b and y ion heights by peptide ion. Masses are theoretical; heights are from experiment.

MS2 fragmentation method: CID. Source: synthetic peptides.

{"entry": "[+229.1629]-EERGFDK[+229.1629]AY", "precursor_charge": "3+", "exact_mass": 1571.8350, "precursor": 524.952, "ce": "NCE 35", "peakList": [[482.240, 100, "b6++"], [610.376, 56, "y3"], [607.822, 29, "y8++"], [359.213, 18, "b1"], [543.301, 18, "y7++"], [322.682, 16, "b3++"], [488.255, 12, "b2"], [725.403, 9, "y4"], [701.378, 8, "b4"], [929.493, 8, "y6"], [963.473, 6, "b6"], [182.081, 4, "y1"], [424.727, 4, "b5++"], [351.193, 3, "b4++"], [253.118, 2, "y2"], [465.250, 2, "y6++"], [872.472, 2, "y5"], [660.869, 1, "b7++"]]}

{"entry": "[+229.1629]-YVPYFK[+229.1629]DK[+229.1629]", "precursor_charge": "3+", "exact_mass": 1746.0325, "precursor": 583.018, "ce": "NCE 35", "peakList": [[628.376, 100, "y6++"], [628.876, 72, "b6++"], [686.389, 55, "b7++"], [376.276, 53, "y1"], [492.302, 51, "b2"], [393.234, 37, "b1"], [677.910, 30, "y7++"], [491.303, 13, "y2"], [498.318, 10, "y4++"], [424.784, 6, "y3++"], [752.418, 4, "b4"], [1255.745, 4, "y6"], [1256.744, 3, "b6"], [848.561, 2, "y3"], [899.486, 2, "b5"], [995.629, 2, "y4"], [188.642, 1, "y1++"]]}

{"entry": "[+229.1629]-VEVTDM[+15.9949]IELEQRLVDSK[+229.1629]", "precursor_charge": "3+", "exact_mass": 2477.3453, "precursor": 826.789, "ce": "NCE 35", "peakList": [[1008.530, 100, "b15++"], [463.308, 85, "y2"], [537.827, 23, "y7++"], [773.424, 23, "b5"], [658.397, 15, "b4"], [1162.586, 15, "b8"], [790.487, 8, "y5"], [853.471, 8, "y12++"]]}

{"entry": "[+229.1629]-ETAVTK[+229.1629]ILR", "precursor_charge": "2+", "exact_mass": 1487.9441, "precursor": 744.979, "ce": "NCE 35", "peakList": [[1314.840, 100, "b8"], [657.924, 67, "b8++"], [565.877, 57, "y8++"], [1130.746, 57, "y8"], [630.366, 46, "b4"], [359.213, 41, "b1"], [601.381, 39, "b7++"], [531.298, 35, "b3"], [1029.698, 30, "y7"], [859.593, 28, "y5"], [544.839, 26, "b6++"], [958.661, 26, "y6"], [460.260, 19, "b2"], [1201.756, 19, "b7"], [758.545, 13, "y4"], [1088.672, 11, "b6"], [401.287, 9, "y3"], [515.353, 7, "y7++"], [288.203, 4, "y2"], [379.776, 4, "y4++"]]}